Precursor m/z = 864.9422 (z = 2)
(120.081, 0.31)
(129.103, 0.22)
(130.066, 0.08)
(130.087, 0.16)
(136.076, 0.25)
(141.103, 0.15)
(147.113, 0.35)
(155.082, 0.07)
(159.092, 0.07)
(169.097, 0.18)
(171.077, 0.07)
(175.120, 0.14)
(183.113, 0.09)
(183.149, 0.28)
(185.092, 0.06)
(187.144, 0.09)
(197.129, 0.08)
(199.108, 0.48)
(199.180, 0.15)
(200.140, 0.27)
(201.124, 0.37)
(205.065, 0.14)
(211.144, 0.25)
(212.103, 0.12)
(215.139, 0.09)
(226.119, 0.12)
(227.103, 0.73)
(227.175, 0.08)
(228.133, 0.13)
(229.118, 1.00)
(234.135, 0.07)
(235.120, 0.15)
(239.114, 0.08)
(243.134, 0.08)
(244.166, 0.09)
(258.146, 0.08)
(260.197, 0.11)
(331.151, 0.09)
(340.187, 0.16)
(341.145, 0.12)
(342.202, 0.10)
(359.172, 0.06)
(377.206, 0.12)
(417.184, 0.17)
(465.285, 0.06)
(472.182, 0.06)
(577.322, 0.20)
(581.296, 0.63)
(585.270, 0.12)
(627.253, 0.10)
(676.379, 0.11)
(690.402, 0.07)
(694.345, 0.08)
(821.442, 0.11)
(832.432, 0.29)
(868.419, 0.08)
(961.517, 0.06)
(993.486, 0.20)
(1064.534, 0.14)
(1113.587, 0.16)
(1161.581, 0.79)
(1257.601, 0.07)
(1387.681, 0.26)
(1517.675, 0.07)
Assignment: VELPEPAGDMISITEK - very strong
Formula: C75H125N17O27S
Monoisotopic mass: 1727.8652 Da
Precursor error: +2.7 ppm
Explained intensity: 46%
Bond coverage: 10 of 15
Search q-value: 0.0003
From protein: Female germline-specific tumor suppressor gld-1 (gld-1, Q17339)
Protein's organism: Caenorhabditis elegans
Precursor neutral mass: 1727.870 Da
Order not fixed by the main ion series: V1-E2, P4-E5, G8-D9, S12-I13, T14-E15
Ions assigned:
mz,ion
129.103,y1-H2O
130.087,y1-NH3
147.113,y1
201.124,a2
226.119,internal PAG
229.118,b2
258.146,y2-H2O
340.187,internal ELP
341.145,internal PAGD
342.202,b3
377.206,y3
577.322,y5
581.296,y11++
585.270,internal PAGDMI
690.402,y6
694.345,y13++
821.442,y7
993.486,y9
1064.534,y10
1161.581,y11
1387.681,y13

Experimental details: Species listed for the study: Caenorhabditis elegans and Homo sapiens. Proteins were subjected to digestion with trypsin. Run on Q Exactive HF, fragmented with HCD.